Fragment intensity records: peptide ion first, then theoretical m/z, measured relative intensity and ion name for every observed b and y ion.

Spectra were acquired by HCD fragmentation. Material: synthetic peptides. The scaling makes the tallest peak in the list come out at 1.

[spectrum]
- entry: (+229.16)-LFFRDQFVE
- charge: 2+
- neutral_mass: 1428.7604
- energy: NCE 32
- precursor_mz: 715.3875
Peak m/z  norm. int.  label
148.0604  0.110  y1
247.1288  0.150  y2
343.2543  0.340  b1
394.1973  0.020  y3
397.2498  0.110  b4²⁺
454.7632  0.770  b5²⁺
490.3227  0.140  b2
518.7925  0.230  b6²⁺
522.2559  0.030  y4
592.3267  0.660  b7²⁺
637.3911  0.130  b3
641.8609  1.000  b8²⁺
793.3839  0.030  y6
908.5192  0.070  b5
940.4523  0.100  y7
1036.5778  0.030  b6
1087.5208  0.260  y8
1183.6461  0.050  b7

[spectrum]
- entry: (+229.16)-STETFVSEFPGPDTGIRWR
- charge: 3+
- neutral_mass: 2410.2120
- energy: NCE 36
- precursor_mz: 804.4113
Peak m/z  norm. int.  label
175.1190  0.320  y1
259.1533  0.010  y3²⁺
317.2022  0.140  b1
344.2061  0.040  y5²⁺
361.1983  0.100  y2
394.7299  1.000  y6²⁺
418.2499  0.040  b2
500.7698  0.090  y8²⁺
517.2994  0.020  y3
529.2805  0.050  y9²⁺
547.2925  0.190  b3
577.8069  0.570  y10²⁺
648.3402  0.450  b4
651.3411  0.390  y11²⁺
687.4049  0.020  y5
715.8624  0.040  y12²⁺
759.3784  0.070  y13²⁺
788.4526  0.230  y6
795.4086  0.750  b5
808.9126  0.030  y14²⁺
894.4770  0.320  b6
932.9706  0.040  y16²⁺
981.5090  0.230  b7
1000.5323  0.070  y8
1026.0178  0.050  b17²⁺
1048.0157  0.060  y18²⁺
1057.5537  0.110  y9
1110.5516  0.510  b8
1119.0575  0.070  b18²⁺
1154.6066  0.290  y10
1257.6200  0.200  b9
1301.6749  0.040  y11
1623.7739  0.040  b13

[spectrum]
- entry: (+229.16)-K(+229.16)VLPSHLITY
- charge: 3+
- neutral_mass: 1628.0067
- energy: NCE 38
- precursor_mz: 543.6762
Peak m/z  norm. int.  label
182.0812  0.050  y1
283.1288  0.090  y2
294.2177  0.010  b1²⁺
343.7519  0.050  b2²⁺
400.2939  0.240  b3²⁺
448.8203  0.040  b4²⁺
492.3363  1.000  b5²⁺
560.8658  0.540  b6²⁺
587.4281  0.010  b1
617.4078  0.040  b7²⁺
686.4965  0.020  b2
799.5806  0.040  b3
983.6653  0.050  b5

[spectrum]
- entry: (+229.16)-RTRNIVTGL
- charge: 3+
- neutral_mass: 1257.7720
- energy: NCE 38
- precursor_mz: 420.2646
Peak m/z  norm. int.  label
132.1019  1.000  y1
189.1234  0.638  y2
193.6393  0.032  b1²⁺
244.1631  0.138  b2²⁺
290.1711  0.074  y3
322.2137  0.128  b3²⁺
379.2352  0.840  b4²⁺
386.2713  0.021  b1
435.7772  0.627  b5²⁺
485.3114  0.298  b6²⁺
487.3190  0.011  b2
535.8352  0.138  b7²⁺
564.3459  0.170  b8²⁺
757.4630  0.011  b4
870.5471  0.021  b5

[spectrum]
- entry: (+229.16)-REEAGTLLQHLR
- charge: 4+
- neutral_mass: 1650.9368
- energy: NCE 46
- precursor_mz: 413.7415
Peak m/z  norm. int.  label
175.1190  1.000  y1
193.6393  0.090  b1²⁺
213.1346  0.120  y3²⁺
258.1606  0.120  b2²⁺
288.2030  0.500  y2
322.6819  0.570  b3²⁺
358.2004  0.160  b4²⁺
386.2713  0.100  b1
386.7112  0.560  b5²⁺
425.2619  0.320  y3
437.2350  0.230  b6²⁺
493.7770  0.040  b7²⁺
515.3139  0.040  b2
553.3205  0.190  y4
644.3565  0.120  b3
666.4045  0.070  y5
715.3936  0.050  b4
772.4151  0.190  b5
873.4628  0.150  b6

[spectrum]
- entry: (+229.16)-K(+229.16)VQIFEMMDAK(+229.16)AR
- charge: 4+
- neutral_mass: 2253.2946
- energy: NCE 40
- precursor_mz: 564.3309
Peak m/z  norm. int.  label
175.1190  0.540  y1
246.1561  0.060  y2
294.2177  0.220  b1²⁺
302.2106  0.030  y3²⁺
337.7292  1.000  y4²⁺
343.7519  0.170  b2²⁺
395.2426  0.040  y5²⁺
407.7812  0.790  b3²⁺
460.7629  0.030  y6²⁺
464.3232  0.360  b4²⁺
526.2831  0.170  y7²⁺
537.8574  0.300  b5²⁺
587.4281  0.070  b1
590.8044  0.090  y8²⁺
602.3787  0.670  b6²⁺
664.3386  0.170  y9²⁺
667.8990  0.290  b7²⁺
670.3892  0.080  b11³⁺
674.4510  0.120  y4
686.4965  0.030  b2
694.0682  0.080  b12³⁺
720.8807  0.080  y10²⁺
733.4192  0.030  b8²⁺
784.9100  0.070  y11²⁺
789.4780  0.070  y5
790.9327  0.190  b9²⁺
814.5551  0.060  b3
826.4512  0.020  b10²⁺
834.4442  0.070  y12²⁺
920.5185  0.070  y6
927.6392  0.030  b4
1051.5590  0.080  y7
1180.6016  0.080  y8
1203.7501  0.020  b6
1327.6700  0.110  y9
1440.7540  0.030  y10
1568.8126  0.020  y11